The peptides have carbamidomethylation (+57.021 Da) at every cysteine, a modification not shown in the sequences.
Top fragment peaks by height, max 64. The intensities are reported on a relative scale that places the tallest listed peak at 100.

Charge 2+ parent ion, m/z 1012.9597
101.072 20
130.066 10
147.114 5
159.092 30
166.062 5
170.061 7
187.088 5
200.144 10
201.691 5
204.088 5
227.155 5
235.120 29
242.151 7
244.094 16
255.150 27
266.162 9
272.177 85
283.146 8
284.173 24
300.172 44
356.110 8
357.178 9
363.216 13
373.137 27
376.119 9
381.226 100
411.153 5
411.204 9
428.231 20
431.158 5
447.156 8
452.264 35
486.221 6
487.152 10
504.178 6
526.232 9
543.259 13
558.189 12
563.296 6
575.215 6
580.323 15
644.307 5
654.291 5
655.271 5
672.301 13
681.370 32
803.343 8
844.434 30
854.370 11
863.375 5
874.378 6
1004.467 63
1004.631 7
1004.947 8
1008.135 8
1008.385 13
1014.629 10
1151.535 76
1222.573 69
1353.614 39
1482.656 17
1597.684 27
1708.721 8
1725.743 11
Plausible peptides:
* WLQDEMAFCYTQAPHK [0.99]
Chemical formula: C91H129N23O26S2
Calculated monoisotopic mass: 2023.8921 Da
Matched intensity: 85%
Bond coverage: 14 of 15
From protein: Protein-arginine deiminase (PADI6, A0AAA9TGP5)
Position in protein: 350-365
Protein's organism: Bos taurus
Neutral mass: 2023.905 Da
Assignments: 147.114: y1 +K, 284.173: y2 +H, 381.226: y3 +P, 452.264: y4 +A, 580.323: y5 +Q, 681.370: y6 +T, 844.434: y7 +Y, 1004.467: y8 +C, 1151.535: y9 +F, 1222.573: y10 +A, 1353.614: y11 +M, 1482.656: y12 +E, 1597.684: y13 +D, 1725.743: y14 +Q, 863.375: y14²⁺, 300.172: b2 +WL, 428.231: b3 +Q, 543.259: b4 +D, 672.301: b5 +E, 803.343: b6 +M, 874.378: b7 +A, 266.162: y2-H2O, 363.216: y3-H2O, 563.296: y5-NH3, 1708.721: y14-NH3, 854.370: y14-H2O²⁺, 411.204: b3-NH3, 526.232: b4-NH3, 654.291: b5-H2O, 655.271: b5-NH3, 272.177: a2, 644.307: a5, 235.120: int. PH, 242.151: int. LQ, 244.094: int. QD, 357.178: int. LQD, 373.137: int. QDE, 376.119: int. DEM, 447.156: int. DEMA, 486.221: int. LQDE, 504.178: int. QDEM, 101.072: immonium Q, 159.092: immonium W

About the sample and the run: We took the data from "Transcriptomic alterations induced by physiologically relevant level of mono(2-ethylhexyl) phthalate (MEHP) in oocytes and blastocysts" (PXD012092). Origin (species): Bos taurus. Digest: trypsin. Acquired on Q Exactive.